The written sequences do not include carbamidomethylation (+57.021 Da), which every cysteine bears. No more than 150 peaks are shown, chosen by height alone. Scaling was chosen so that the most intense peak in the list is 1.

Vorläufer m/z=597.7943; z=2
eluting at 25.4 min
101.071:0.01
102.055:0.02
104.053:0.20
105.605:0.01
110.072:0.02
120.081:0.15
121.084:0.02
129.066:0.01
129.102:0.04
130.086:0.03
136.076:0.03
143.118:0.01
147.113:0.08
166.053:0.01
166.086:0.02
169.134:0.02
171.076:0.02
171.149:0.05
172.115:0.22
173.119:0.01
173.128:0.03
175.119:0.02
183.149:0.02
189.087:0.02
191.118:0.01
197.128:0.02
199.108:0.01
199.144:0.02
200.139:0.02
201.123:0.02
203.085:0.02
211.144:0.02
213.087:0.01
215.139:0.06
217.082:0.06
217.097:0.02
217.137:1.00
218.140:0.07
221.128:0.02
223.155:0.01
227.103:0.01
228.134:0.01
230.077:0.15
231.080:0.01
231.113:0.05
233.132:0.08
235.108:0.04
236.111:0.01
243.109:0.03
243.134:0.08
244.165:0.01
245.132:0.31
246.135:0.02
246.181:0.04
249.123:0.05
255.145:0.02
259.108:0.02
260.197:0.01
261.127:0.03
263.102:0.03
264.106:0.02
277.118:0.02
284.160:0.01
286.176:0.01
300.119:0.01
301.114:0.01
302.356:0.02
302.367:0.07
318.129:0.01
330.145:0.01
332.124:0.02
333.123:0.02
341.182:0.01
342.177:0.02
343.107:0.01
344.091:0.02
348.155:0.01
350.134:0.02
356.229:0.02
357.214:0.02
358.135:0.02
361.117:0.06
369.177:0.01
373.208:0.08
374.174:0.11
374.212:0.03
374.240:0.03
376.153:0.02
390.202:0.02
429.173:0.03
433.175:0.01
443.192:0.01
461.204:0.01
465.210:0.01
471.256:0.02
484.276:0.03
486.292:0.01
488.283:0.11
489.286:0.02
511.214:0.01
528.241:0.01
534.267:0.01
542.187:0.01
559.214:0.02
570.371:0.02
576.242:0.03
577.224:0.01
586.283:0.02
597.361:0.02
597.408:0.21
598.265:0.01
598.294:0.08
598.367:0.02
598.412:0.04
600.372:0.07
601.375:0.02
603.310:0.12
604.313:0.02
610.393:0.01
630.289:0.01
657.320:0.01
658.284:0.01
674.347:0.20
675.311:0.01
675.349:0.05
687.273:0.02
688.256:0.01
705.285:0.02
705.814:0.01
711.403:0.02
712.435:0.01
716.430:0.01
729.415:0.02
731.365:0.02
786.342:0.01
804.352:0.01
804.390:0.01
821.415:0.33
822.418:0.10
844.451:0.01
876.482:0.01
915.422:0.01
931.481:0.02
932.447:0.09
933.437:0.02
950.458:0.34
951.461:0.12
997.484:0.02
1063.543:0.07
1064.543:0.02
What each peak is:
217.137: a2
950.458: y8
821.415: y7
245.132: b2
674.347: y6
104.053: M immonium
120.081: F immonium
230.077: internal DN
603.310: y5
951.461: y8 isotope
488.283: y4
374.174: b3
822.418: y7 isotope
932.447: y8-H2O
243.134: internal LE
147.113: y1
1063.543: y9
218.140: a2 isotope
215.139: internal LE-CO
249.123: internal EF-CO
675.349: y6 isotope
129.102: y1-H2O
246.181: y2
243.109: internal NQ
130.086: y1-NH3
429.173: internal ADNQ
374.240: y3
1064.543: y9 isotope
357.214: y3-NH3
604.313: y5 isotope
102.055: E immonium
200.139: internal QV-CO
471.256: y4-NH3
121.084: F immonium isotope
277.118: internal EF
933.437: y8-NH3
356.229: y3-H2O
358.135: internal DNQ
246.135: b2 isotope
586.283: y5-NH3
489.286: y4 isotope
259.108: internal EF-H2O
342.177: internal NQV
390.202: internal LEF
228.134: internal QV
804.390: y7-NH3
348.155: internal EFA
301.114: internal ADN
101.071: Q immonium
231.080: internal DN isotope
330.145: internal EFA-H2O
657.320: y6-NH3
Peptide candidates:
1. MLEFADNQVK (prob. 99%)
Modifications: none
Molecular formula: C52H83N13O17S
Theoretical neutral mass: 1193.5751 Da
Matched intensity: 65%
Bonds covered: 9 of 9
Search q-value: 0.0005
Peptide ends: one end was not made by the enzyme
Order not shown by the fragments: none

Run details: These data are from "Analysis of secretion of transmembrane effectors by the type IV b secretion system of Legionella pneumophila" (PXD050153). Derived from Legionella pneumophila. Peptides were produced with trypsin as the protease. MS2 spectra: HCD, acquired on Q Exactive.